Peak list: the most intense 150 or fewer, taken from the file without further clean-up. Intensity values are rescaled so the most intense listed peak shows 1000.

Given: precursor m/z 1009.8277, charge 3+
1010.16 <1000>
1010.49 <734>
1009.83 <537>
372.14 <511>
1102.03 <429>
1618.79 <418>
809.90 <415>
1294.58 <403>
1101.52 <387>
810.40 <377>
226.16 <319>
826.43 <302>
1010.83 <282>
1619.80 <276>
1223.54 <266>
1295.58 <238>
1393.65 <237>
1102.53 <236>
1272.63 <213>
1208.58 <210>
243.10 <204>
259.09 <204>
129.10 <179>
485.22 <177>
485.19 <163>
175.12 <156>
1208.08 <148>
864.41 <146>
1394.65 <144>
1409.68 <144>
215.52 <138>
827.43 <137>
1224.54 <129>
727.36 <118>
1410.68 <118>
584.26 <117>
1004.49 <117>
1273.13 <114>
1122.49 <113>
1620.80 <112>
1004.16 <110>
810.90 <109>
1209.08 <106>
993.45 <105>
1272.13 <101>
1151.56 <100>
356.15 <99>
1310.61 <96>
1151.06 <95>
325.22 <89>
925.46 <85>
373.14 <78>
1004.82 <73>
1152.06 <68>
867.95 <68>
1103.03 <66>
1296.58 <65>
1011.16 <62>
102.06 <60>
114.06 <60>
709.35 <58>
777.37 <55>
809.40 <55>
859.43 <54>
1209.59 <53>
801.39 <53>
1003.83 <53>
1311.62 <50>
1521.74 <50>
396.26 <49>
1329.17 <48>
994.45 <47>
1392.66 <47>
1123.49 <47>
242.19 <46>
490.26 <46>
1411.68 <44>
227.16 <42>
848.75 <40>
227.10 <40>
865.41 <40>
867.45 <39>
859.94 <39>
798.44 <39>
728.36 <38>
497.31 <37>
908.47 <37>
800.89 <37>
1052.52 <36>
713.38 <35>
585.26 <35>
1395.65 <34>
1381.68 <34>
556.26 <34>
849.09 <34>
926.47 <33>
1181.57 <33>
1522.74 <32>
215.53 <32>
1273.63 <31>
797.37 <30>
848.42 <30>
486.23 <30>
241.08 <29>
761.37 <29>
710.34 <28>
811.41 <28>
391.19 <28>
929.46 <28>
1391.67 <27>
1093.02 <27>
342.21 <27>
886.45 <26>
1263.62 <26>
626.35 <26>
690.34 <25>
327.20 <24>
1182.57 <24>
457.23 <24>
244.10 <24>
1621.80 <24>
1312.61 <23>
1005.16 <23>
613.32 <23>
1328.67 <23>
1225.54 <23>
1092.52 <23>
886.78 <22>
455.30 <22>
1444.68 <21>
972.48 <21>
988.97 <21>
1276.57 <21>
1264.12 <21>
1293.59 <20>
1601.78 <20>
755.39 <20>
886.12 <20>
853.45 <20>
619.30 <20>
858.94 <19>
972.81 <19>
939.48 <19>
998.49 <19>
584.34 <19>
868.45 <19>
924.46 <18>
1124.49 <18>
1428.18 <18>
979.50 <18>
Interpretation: [Carbamyl]-AEEIKNVPEQEVPKVATEESSAEVTDR
Estimated confidence: fair, 70%
Alternatives: AEEIK[Carbamyl]NVPEQEVPKVATEESSAEVTDR (speculative, 10%)
Localization is not certain.
Measured neutral mass: 3026.461 Da
Peak labels for the first candidate: {"102.06": "imm E", "175.12": "y1", "226.16": "internal PK", "227.10": "internal PE", "227.16": "internal PK iso1", "241.08": "internal EE-H2O", "242.19": "internal IK", "259.09": "internal EE", "325.22": "internal VPK", "342.21": "internal KNV", "391.19": "y3", "396.26": "internal PKVA", "455.30": "internal IKNV", "490.26": "y4", "497.31": "internal PKVAT", "619.30": "y5", "626.35": "internal PKVATE", "690.34": "y6", "710.34": "b6-H2O", "761.37": "y14^2+", "777.37": "y7", "800.89": "y15-H2O^2+", "801.39": "y15-NH3^2+", "809.90": "y15^2+", "810.40": "y15^2+ iso1", "810.90": "y15^2+ iso2", "811.41": "y15^2+ iso3", "858.94": "b15-NH3^2+", "859.43": "y16^2+", "859.94": "y16^2+ iso1", "864.41": "y8", "865.41": "y8 iso1", "867.45": "b15^2+", "867.95": "b15^2+ iso1", "868.45": "b15^2+ iso2", "993.45": "y9", "994.45": "y9 iso1", "1003.83": "prec-H2O^3+", "1004.16": "prec-NH3^3+", "1004.49": "prec-NH3^3+ iso1", "1004.82": "prec-NH3^3+ iso2", "1005.16": "prec-NH3^3+ iso3", "1009.83": "prec^3+", "1010.16": "prec^3+ iso1", "1010.49": "prec^3+ iso2", "1010.83": "prec^3+ iso3", "1092.52": "y20-NH3^2+", "1093.02": "y20-NH3^2+ iso1", "1122.49": "y10", "1123.49": "y10 iso1", "1124.49": "y10 iso2", "1181.57": "b10", "1182.57": "b10 iso1", "1223.54": "y11", "1224.54": "y11 iso1", "1225.54": "y11 iso2", "1276.57": "y12-H2O", "1293.59": "b11-NH3", "1294.58": "y12", "1295.58": "y12 iso1", "1296.58": "y12 iso2", "1310.61": "b11", "1311.62": "b11 iso1", "1312.61": "b11 iso2", "1391.67": "b12-H2O", "1392.66": "b12-NH3", "1393.65": "y13", "1394.65": "y13 iso1", "1395.65": "y13 iso2", "1409.68": "b12", "1410.68": "b12 iso1", "1411.68": "b12 iso2", "1521.74": "y14", "1522.74": "y14 iso1", "1601.78": "y15-NH3", "1618.79": "y15", "1619.80": "y15 iso1", "1620.80": "y15 iso2", "1621.80": "y15 iso3"}

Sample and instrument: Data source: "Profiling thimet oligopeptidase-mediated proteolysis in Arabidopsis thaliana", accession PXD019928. Sample organism: Arabidopsis thaliana. Leaves ground in liquid N2, extracted with 10% TCA in acetone; peptides isolated by SCX SPE, desalted on C18; nanoLC on HSS T3 C18, 5-40% acetonitrile gradient; Q Exactive HF-X positive mode, top-20 DDA HCD. The peptides result from digestion with trypsin. Note that the instrument was Q Exactive HF-X.